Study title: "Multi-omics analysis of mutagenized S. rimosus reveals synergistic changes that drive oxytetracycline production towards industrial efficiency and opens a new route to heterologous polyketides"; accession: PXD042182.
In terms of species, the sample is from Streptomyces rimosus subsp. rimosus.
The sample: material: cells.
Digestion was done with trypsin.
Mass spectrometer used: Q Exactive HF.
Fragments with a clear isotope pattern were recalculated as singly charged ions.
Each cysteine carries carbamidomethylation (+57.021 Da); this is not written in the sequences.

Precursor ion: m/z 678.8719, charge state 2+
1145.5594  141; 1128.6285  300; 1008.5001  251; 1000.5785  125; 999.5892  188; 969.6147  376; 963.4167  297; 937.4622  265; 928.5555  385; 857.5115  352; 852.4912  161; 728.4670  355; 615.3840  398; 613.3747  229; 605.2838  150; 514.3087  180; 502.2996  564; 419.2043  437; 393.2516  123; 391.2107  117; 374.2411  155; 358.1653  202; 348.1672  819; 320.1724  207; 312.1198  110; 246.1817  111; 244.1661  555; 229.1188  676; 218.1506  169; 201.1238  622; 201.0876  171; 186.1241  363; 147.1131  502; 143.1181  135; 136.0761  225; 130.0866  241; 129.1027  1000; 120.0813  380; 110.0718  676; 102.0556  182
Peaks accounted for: E immonium = 102.0556; y1-H2O = 129.1027; y1-NH3 = 130.0866; y1 = 147.1131; a2 = 201.1238; y2 = 218.1506; b2 = 229.1188; b3 = 358.1653; y4 = 374.2411; y6 = 502.2996; y7 = 615.3840; y8 = 728.4670; y9 = 857.5115; y10 = 928.5555; y11 = 999.5892; y12 = 1128.6285
Best match: VEEAAELLGAGVAK
Match confidence: 0.99
Modified residues: none; Chemical formula: C59H101N15O21; Explained intensity: 49%; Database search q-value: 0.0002; Source protein: Thiamine pyrophosphate-containing protein YdaP (ydaP, A0ABY3YWH3); Organism: Streptomyces rimosus; Residues the ladder does not order: V1-E2, G9-A10, G11-V12